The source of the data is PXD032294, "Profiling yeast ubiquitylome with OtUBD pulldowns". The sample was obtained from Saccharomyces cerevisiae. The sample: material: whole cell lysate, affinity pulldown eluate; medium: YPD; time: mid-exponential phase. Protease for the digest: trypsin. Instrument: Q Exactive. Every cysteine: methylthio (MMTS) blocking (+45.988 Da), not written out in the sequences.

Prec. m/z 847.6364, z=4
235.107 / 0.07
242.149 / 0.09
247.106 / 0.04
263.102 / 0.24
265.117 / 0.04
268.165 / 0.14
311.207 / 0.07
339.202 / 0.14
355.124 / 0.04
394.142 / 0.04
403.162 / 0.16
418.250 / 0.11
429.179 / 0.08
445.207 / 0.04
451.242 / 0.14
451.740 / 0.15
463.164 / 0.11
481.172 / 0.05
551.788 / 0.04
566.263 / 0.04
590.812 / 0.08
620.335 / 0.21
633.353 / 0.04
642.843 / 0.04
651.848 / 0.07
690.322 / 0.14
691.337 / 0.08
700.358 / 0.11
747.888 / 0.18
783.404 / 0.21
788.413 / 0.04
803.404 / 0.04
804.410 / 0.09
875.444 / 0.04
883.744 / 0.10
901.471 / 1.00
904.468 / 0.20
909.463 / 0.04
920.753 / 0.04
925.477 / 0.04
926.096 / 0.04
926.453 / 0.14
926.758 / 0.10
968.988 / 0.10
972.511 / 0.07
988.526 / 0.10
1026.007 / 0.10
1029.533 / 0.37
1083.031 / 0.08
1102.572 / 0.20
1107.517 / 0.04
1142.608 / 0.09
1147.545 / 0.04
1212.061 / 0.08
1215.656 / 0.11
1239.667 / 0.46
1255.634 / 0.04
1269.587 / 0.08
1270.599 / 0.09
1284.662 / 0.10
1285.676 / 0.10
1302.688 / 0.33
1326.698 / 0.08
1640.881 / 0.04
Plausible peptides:
1. FDMSLQQDEENNELEAGEKSEEFRPFIR [0.90]
Modifications: none; Formula: C145H219N39O53S; Theoretical neutral mass: 3386.5361 Da; Precursor mass error: -5.8 ppm; Matched intensity: 23%; Bonds covered: 14 of 27; Taxon: Saccharomyces cerevisiae
Assignments: 235.107 (a2) | 263.102 (b2) | 394.142 (b3) | 418.250 (y6²⁺) | 463.164 (b4-H2O) | 481.172 (b4) | 590.812 (y9²⁺) | 747.888 (y12²⁺) | 783.404 (y13²⁺) | 904.468 (y15²⁺) | 968.988 (y16²⁺) | 1026.007 (y17²⁺) | 1083.031 (y18²⁺) | 1147.545 (y19²⁺) | 1212.061 (y20²⁺) | 1269.587 (y21²⁺)